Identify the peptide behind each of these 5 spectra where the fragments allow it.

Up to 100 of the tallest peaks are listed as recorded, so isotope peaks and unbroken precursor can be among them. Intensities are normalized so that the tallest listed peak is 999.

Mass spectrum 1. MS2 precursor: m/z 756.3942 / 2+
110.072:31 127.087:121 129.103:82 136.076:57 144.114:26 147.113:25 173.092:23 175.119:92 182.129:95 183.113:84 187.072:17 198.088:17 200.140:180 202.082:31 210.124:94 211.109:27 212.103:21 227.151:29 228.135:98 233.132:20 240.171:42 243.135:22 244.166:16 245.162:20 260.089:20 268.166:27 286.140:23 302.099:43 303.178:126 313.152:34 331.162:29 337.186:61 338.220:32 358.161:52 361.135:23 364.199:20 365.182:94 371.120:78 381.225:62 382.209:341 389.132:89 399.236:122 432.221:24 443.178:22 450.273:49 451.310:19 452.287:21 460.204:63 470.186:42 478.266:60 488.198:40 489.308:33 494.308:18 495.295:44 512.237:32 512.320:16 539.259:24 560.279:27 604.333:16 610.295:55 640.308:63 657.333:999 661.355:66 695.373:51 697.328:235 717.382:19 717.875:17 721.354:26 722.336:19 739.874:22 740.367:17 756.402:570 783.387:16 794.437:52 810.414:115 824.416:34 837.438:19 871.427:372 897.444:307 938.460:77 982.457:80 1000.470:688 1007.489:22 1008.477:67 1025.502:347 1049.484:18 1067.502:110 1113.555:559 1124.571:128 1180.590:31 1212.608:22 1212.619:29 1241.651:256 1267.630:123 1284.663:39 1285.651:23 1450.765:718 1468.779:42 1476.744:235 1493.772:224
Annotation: 175.119 = y1+ +R, 303.178 = y2+ +Q, 432.221 = y3+ +E, 560.279 = y4+ +Q, 657.333 = y5+ +P, 871.427 = y7+ +DV, 1000.470 = y8+ +E, 1113.555 = y9+ +I, 1284.663 = y10+ +K(carb), 228.135 = b2+ +QV, 399.236 = b3+ +K(carb), 512.320 = b4+ +I, 640.308 = y5-NH3+, 982.457 = y8-H2O+, 1267.630 = y10-NH3+, 210.124 = b2-H2O+, 211.109 = b2-NH3+, 381.225 = b3-H2O+, 382.209 = b3-NH3+, 494.308 = b4-H2O+, 495.295 = b4-NH3+, 200.140 = a2+, 243.135 = IE internal, 358.161 = IED internal
Assignment: QVK(carb)IEDVPQEQR [fairly confident]
Error: -0.1 ppm
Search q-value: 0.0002
Residues whose order the peaks leave open: Q1-V2, D6-V7

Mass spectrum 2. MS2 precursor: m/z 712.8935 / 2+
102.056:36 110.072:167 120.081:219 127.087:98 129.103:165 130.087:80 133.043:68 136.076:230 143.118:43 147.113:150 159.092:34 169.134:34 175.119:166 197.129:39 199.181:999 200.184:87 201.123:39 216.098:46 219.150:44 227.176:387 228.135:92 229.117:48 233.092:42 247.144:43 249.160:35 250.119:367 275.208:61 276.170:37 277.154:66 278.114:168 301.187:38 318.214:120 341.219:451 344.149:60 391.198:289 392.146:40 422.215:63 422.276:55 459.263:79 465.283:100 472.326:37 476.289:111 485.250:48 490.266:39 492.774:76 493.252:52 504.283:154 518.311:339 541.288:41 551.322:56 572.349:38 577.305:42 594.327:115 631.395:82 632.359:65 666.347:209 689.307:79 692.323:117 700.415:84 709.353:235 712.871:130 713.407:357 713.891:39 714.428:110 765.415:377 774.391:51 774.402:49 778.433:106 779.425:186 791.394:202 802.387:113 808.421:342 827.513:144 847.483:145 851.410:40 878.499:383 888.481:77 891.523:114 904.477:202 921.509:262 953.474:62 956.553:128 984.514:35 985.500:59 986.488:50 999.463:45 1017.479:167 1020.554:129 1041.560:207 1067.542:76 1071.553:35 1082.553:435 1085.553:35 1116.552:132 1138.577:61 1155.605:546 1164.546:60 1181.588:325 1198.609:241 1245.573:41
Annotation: 147.113 = y1+ +K, 318.214 = y2+ +K(carb), 465.283 = y3+ +F, 594.327 = y4+ +E, 709.353 = y5+ +D, 808.421 = y6+ +V, 921.509 = y7+ +L, 1198.609 = y9+ +NY, 227.176 = b2+ +LI, 341.219 = b3+ +N, 504.283 = b4+ +Y, 129.103 = y1-H2O+, 130.087 = y1-NH3+, 301.187 = y2-NH3+, 692.323 = y5-NH3+, 791.394 = y6-NH3+, 904.477 = y7-NH3+, 1067.542 = y8-NH3+, 1181.588 = y9-NH3+, 199.181 = a2+, 476.289 = a4+, 344.149 = VDE internal, 391.198 = INY internal, 392.146 = DEF internal, 490.266 = NYLV internal, 102.056 = E immonium, 120.081 = F immonium, 136.076 = Y immonium, 200.184 = a2+ 13C
Assignment: LINYLVDEFK(carb)K [fairly confident]
Error: +0.9 ppm
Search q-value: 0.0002
Residues whose order the peaks leave open: none

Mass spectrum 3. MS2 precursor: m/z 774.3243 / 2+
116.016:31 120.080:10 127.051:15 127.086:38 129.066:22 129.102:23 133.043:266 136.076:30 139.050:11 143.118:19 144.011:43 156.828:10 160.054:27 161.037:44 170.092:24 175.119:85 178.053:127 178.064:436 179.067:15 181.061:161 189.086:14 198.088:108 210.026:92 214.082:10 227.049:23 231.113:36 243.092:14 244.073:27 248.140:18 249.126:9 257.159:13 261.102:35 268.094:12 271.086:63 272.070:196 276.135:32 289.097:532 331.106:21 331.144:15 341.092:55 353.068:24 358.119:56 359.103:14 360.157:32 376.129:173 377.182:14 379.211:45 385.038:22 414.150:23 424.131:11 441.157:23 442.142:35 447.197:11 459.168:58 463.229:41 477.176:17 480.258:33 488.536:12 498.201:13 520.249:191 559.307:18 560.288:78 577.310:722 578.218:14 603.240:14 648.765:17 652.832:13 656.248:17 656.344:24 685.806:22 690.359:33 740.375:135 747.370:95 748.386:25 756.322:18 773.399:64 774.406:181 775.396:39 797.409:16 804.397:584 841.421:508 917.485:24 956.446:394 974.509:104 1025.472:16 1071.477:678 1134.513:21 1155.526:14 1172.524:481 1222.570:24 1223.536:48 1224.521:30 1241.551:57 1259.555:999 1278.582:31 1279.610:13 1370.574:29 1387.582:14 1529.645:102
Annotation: 175.119 = y1+ +R, 379.211 = y3+ +GF, 480.258 = y4+ +T, 577.310 = y5+ +P, 740.375 = y6+ +Y, 841.421 = y7+ +T, 956.446 = y8+ +D, 1071.477 = y9+ +N(deam), 1172.524 = y10+ +T, 1259.555 = y11+ +S, 289.097 = b2+ +C(cam)Q, 376.129 = b3+ +S, 477.176 = b4+ +T, 463.229 = y4-NH3+, 560.288 = y5-NH3+, 1241.551 = y11-H2O+, 271.086 = b2-H2O+, 272.070 = b2-NH3+, 358.119 = b3-H2O+, 359.103 = b3-NH3+, 459.168 = b4-H2O+, 133.043 = a1+, 261.102 = a2+, 189.086 = ST internal, 120.080 = F immonium, 136.076 = Y immonium
Assignment: C(cam)QSTN(deam)DTYPTGFR [confident]
Error: -1.1 ppm
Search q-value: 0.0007
Species: Enterobacter cloacae
Residues whose order the peaks leave open: C1-Q2, G11-F12

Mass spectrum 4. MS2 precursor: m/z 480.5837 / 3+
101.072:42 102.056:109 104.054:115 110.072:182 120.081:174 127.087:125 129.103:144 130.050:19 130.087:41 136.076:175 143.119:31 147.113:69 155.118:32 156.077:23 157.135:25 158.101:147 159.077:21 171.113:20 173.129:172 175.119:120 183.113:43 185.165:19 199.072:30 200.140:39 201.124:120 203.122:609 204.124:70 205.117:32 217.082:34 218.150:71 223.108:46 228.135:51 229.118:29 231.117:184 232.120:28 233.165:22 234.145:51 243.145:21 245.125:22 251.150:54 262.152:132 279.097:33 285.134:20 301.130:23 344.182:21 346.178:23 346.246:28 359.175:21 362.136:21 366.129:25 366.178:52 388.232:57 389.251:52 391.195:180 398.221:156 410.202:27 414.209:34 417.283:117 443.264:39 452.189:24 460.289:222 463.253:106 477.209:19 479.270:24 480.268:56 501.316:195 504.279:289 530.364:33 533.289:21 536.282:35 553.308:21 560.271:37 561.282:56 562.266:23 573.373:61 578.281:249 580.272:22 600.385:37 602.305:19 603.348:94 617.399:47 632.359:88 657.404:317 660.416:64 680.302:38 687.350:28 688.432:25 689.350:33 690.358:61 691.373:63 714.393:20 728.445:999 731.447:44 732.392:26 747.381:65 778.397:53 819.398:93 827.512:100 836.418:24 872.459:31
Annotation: 147.113 = y1+ +K, 218.150 = y2+ +A, 389.251 = y3+ +K(carb), 460.289 = y4+ +A, 573.373 = y5+ +I, 731.447 = y7+ +AS, 201.124 = b2+ +LS, 129.103 = y1-H2O+, 130.087 = y1-NH3+, 200.140 = y2-H2O+, 443.264 = y4-NH3+, 183.113 = b2-H2O+, 346.178 = b3-H2O+, 173.129 = a2+, 102.056 = E immonium, 136.076 = Y immonium
Assignment: LSYDTEASIAK(carb)AK [tentative]

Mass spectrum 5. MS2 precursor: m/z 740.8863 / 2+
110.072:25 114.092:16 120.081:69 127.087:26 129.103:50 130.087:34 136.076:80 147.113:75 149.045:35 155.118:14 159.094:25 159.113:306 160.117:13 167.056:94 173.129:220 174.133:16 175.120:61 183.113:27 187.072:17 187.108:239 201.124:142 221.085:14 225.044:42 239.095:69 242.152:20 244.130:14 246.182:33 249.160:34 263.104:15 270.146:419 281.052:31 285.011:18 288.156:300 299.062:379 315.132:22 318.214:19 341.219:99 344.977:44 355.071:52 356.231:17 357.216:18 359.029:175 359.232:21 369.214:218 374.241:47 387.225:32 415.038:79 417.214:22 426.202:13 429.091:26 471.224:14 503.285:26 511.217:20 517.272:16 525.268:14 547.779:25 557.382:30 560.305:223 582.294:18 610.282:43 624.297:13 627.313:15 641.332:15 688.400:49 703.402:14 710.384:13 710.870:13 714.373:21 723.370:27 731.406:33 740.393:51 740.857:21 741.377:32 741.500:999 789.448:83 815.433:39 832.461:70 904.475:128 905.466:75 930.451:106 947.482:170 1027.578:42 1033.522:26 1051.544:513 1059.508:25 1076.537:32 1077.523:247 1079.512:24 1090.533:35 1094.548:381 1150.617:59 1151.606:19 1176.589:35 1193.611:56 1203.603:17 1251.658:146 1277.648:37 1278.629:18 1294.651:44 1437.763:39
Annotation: 147.113 = y1+ +K, 246.182 = y2+ +V, 374.241 = y3+ +Q, 503.285 = y4+ +E, 560.305 = y5+ +G, 731.406 = y6+ +K(carb), 832.461 = y7+ +T, 947.482 = y8+ +D, 1094.548 = y9+ +F, 547.779 = y9++, 1193.611 = y10+ +V, 187.108 = b2+ +SV, 288.156 = b3+ +T, 387.225 = b4+ +V, 129.103 = y1-H2O+, 130.087 = y1-NH3+, 356.231 = y3-H2O+, 357.216 = y3-NH3+, 714.373 = y6-NH3+, 815.433 = y7-NH3+, 930.451 = y8-NH3+, 1076.537 = y9-H2O+, 1077.523 = y9-NH3+, 1176.589 = y10-NH3+, 1277.648 = y11-NH3+, 270.146 = b3-H2O+, 369.214 = b4-H2O+, 159.113 = a2+, 359.232 = a4+, 173.129 = VT-CO internal, 183.113 = VT-H2O internal, 187.072 = GE internal, 201.124 = VT internal, 263.104 = FD internal, 315.132 = GEQ internal, 120.081 = F immonium, 160.117 = a2+ 13C, 174.133 = VT-CO internal 13C
Assignment: SVTVFDTK(carb)GEQVK [fairly confident]
Error: +0.8 ppm
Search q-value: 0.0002
Residues whose order the peaks leave open: S1-V2

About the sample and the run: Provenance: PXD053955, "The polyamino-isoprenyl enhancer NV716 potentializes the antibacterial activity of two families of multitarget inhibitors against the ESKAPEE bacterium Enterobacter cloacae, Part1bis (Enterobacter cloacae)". The sample material stems from Enterobacter cloacae. Digestion protease: trypsin. The spectra were recorded on Q Exactive Plus. Fragments with a clear isotope pattern were recalculated as singly charged ions.